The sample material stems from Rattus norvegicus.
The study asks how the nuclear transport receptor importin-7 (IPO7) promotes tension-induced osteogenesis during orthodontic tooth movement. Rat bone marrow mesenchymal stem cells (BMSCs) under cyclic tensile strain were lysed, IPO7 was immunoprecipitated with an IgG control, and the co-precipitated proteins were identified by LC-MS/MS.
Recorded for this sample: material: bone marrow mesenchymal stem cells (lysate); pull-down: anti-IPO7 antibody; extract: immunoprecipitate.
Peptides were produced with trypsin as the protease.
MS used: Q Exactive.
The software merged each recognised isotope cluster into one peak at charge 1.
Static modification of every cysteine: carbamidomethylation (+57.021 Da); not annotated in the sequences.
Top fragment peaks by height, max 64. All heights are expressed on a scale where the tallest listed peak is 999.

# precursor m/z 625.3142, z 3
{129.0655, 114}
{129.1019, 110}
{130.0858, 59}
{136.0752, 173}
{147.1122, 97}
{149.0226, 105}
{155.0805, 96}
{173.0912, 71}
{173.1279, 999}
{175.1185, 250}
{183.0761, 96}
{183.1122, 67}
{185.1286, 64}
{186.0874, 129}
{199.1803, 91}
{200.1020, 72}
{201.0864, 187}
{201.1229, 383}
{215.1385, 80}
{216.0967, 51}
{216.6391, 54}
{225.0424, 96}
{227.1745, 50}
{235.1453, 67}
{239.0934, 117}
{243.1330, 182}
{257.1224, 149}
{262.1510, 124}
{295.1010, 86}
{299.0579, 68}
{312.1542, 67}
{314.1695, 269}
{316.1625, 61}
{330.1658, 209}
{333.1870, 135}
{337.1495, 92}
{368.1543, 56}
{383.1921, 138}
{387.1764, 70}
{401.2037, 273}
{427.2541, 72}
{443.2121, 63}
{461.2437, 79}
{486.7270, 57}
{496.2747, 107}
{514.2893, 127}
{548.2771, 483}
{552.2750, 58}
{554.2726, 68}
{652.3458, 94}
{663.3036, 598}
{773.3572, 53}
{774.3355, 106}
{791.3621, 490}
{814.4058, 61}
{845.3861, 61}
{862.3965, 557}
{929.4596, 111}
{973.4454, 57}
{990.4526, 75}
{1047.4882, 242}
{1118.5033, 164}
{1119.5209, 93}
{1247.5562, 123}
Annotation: 129.0655 (AG internal); 173.0912 (EA-28 internal); 173.1279 (a2); 175.1185 (y1); 183.0761 (EA-18 internal); 183.1122 (b2-18); 185.1286 (AL internal); 186.0874 (GQ internal); 199.1803 (LL-28 internal); 200.1020 (QA internal); 201.0864 (EA internal); 201.1229 (b2); 215.1385 (IE-28 internal); 216.0967 (SQ internal); 227.1745 (LL internal); 243.1330 (IE internal); 257.1224 (AGQ internal); 262.1510 (y2); 312.1542 (b3-18); 314.1695 (IEA internal); 316.1625 (y3-17); 330.1658 (b3); 333.1870 (y3); 383.1921 (b4-18); 387.1764 (y7-18^2); 401.2037 (b4); 427.2541 (IEAL internal); 461.2437 (y4); 486.7270 (y9-18^2); 496.2747 (b5-18); 514.2893 (b5); 548.2771 (y5); 663.3036 (y6); 773.3572 (y7-18); 774.3355 (y7-17); 791.3621 (y7); 845.3861 (y8-17); 862.3965 (y8); 973.4454 (y9-17); 990.4526 (y9); 1047.4882 (y10); 1118.5033 (y11); 1247.5562 (y12)
Assignment: SIEALLEAGQAQDSQASR
ID confidence: very strong, 99%
Lower-ranked matches: none found
Calculated monoisotopic mass: 1872.9177 Da | Precursor mass error: +1.6 ppm | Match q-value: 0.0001 | Taxon: Rattus norvegicus | Observed mass: 1872.921 Da